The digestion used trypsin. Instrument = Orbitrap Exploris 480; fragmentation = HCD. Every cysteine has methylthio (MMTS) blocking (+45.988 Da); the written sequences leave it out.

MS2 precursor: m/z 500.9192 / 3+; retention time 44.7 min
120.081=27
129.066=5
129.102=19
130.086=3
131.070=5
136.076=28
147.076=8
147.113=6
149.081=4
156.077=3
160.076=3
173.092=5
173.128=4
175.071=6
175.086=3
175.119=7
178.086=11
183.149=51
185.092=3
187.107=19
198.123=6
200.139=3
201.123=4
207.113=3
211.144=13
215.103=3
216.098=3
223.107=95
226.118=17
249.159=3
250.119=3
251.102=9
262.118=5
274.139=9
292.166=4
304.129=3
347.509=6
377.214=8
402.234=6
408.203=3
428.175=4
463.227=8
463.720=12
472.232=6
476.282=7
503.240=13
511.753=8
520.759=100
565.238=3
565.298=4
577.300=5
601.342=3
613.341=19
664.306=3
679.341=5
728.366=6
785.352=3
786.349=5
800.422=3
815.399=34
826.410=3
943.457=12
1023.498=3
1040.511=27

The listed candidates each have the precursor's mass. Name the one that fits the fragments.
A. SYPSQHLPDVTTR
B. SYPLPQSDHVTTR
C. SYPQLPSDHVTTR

SYPLPQSDHVTTR, option B. A count of matched b and y ions gives 5 for A, 13 for B and 9 for C.

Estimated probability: 0.99
Fragment annotation: 175.119: y1, 377.214: y3, 476.282: y4, 613.341: y5, 728.366: y6, 815.399: y7, 408.203: y7 2+, 943.457: y8, 472.232: y8 2+, 1040.511: y9, 520.759: y9 2+, 577.300: y10 2+, 251.102: b2, 463.227: y8-H2O 2+, 463.720: y8-NH3 2+, 511.753: y9-H2O 2+, 223.107: a2, 173.128: internal VT-CO, 183.149: internal PL-CO, 198.123: internal PQ-CO, 201.123: internal VT, 211.144: internal PL, 216.098: internal QS, 226.118: internal PQ, 428.175: internal PQSD, 565.238: internal PQSDH, 664.306: internal PQSDHV, 136.076: imm(Y)